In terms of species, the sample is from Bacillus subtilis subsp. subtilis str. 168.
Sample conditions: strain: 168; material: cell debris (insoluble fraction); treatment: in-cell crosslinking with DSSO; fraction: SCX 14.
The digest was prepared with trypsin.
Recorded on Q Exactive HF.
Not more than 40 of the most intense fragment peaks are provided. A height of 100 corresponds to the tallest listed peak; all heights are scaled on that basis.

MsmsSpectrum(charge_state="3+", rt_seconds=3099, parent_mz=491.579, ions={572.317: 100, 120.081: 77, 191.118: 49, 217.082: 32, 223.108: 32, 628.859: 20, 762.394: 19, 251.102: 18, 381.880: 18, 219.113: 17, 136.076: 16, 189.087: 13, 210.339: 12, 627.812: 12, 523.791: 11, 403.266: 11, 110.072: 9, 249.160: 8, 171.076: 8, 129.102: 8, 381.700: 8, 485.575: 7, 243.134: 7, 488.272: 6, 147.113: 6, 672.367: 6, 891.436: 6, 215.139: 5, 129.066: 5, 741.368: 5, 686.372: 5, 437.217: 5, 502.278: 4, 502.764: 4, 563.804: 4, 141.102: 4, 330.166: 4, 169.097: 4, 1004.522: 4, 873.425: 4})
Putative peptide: AFSYIEPYHFAK, near certain
Calculated mass: 1471.7136 Da; Share of listed intensity explained: 53%; Bond coverage: 6 of 11; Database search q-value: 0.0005; Protein's organism: Bacillus subtilis; Observed mass: 1471.715 Da
Ion assignments: [(110.072, "imm. H"), (120.081, "imm. F"), (129.102, "y1-18"), (136.076, "imm. Y"), (147.113, "y1"), (191.118, "a2"), (215.139, "IE-28 internal"), (219.113, "b2"), (223.108, "SY-28 internal"), (243.134, "IE internal"), (251.102, "SY internal"), (381.700, "y6(2+)"), (437.217, "y7-18(2+)"), (485.575, "parent-18(3+)"), (502.278, "y4"), (502.764, "y8(2+)"), (627.812, "y10(2+)"), (762.394, "y6"), (873.425, "y7-18"), (891.436, "y7"), (1004.522, "y8")]